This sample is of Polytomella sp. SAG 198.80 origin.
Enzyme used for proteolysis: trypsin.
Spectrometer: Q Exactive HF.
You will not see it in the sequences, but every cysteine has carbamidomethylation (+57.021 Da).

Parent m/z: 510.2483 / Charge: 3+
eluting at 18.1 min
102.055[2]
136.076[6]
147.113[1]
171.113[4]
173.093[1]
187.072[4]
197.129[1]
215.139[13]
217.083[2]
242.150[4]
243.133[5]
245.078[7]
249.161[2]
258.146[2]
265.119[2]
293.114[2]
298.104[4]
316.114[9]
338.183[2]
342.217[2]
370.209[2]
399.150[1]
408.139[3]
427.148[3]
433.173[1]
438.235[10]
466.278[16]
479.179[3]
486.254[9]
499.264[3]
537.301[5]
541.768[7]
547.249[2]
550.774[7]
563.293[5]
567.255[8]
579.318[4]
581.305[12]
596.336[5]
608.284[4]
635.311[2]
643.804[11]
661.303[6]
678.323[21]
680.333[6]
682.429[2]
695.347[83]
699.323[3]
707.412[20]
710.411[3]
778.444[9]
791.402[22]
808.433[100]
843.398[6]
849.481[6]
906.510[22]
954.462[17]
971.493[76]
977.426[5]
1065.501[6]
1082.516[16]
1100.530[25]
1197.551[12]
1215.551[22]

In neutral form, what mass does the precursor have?
1527.723 Da, found by subtracting 1.00728 from the m/z and multiplying the difference by 3.

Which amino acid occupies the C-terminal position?
Residue: lysine (K).

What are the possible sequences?
1. LEADEYLNDRYK	very high, 99%

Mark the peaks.
102.055 -> Imm-E; 136.076 -> Imm-Y; 147.113 -> y1; 187.072 -> AD internal; 215.139 -> a2; 217.083 -> DE-CO internal; 243.133 -> b2; 245.078 -> DE internal; 265.119 -> EY-CO internal; 293.114 -> EY internal; 298.104 -> EAD-H2O internal; 316.114 -> EAD internal; 408.139 -> DEY internal; 466.278 -> y3; 479.179 -> ADEY internal; 486.254 -> y7(2+); 499.264 -> LNDR internal; 541.768 -> y8-H2O(2+); 550.774 -> y8(2+); 563.293 -> y4-H2O; 581.305 -> y4; 608.284 -> y9(2+); 643.804 -> y10(2+); 678.323 -> y5-NH3; 695.347 -> y5; 699.323 -> y11-H2O(2+); 791.402 -> y6-NH3; 808.433 -> y6; 954.462 -> y7-NH3; 971.493 -> y7; 1082.516 -> y8-H2O; 1100.530 -> y8; 1197.551 -> y9-H2O; 1215.551 -> y9
Probable second peptide in the scan: LGAAGLVYQK/2 at m/z 510.30, with 171.113 -> b2; 242.150 -> b3; 370.209 -> b5; 438.235 -> y3; 537.301 -> y4; 707.412 -> y6; 778.444 -> y7; 849.481 -> y8; 906.510 -> y9